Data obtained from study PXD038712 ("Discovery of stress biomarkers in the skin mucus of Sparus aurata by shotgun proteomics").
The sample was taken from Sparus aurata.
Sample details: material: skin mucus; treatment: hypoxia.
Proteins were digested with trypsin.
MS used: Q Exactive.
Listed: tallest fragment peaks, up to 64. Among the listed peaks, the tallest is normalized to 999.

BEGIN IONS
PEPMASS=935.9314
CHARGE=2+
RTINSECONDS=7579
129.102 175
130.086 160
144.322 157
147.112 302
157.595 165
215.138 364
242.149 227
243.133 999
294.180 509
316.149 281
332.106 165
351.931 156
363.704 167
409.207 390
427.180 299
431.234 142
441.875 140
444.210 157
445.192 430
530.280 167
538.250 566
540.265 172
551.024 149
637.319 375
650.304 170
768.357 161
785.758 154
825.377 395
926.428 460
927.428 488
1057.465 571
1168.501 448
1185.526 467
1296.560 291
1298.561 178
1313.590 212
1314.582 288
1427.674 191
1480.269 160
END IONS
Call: LESDLQQMTGMVEDFK
Chance of being right: 0.99
Alternatives: -
Molecular formula: C79H127N19O29S2 | Mass error: -0.3 ppm | Matched intensity: 82% | Protein match: Keratin, type II cytoskeletal 8-like (LOC115583920, A0A671XHD7) | Order not shown by the fragments: L1-E2, S3-D4
Matched peaks: y1-H2O at 129.10, y1-NH3 at 130.09, y1 at 147.11, a2 at 215.14, internal LQ at 242.15, b2 at 243.13, y2 at 294.18, internal SDL at 316.15, internal ESD at 332.11, y3 at 409.21, b4-H2O at 427.18, internal SDLQ at 444.21, b4 at 445.19, y4 at 538.25, b5-H2O at 540.27, y5 at 637.32, y6 at 768.36, y7 at 825.38, y8 at 926.43, y8 isotope at 927.43, y9 at 1057.47, y10-NH3 at 1168.50, y10 at 1185.53, y11-NH3 at 1296.56, y11 at 1313.59, y11 isotope at 1314.58